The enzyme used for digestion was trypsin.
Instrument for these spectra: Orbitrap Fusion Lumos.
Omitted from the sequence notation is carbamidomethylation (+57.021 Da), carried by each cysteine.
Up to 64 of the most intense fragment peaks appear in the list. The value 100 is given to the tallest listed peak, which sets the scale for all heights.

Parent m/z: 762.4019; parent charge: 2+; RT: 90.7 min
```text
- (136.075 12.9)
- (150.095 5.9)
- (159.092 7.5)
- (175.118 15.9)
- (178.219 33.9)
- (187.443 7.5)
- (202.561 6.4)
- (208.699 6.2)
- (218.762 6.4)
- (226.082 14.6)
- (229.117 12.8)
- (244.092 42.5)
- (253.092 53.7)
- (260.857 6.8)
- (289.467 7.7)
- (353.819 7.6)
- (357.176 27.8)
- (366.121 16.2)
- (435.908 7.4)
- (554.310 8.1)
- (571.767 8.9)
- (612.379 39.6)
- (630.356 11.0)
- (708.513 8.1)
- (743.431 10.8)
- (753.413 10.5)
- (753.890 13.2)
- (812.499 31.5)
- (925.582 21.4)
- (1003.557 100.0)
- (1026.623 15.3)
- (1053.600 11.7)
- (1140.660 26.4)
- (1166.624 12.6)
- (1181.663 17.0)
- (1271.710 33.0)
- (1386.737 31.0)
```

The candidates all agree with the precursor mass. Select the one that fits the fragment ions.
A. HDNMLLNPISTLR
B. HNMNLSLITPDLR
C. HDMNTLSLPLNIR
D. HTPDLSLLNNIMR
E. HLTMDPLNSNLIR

HDMNTLSLPLNIR, listed as C.

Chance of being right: 99%
Labelled peaks: 175.118: y1; 612.379: y5; 812.499: y7; 925.582: y8; 1026.623: y9; 1140.660: y10; 1271.710: y11; 1386.737: y12; 253.092: b2; 366.121: b3-18; 753.890: prec-17^2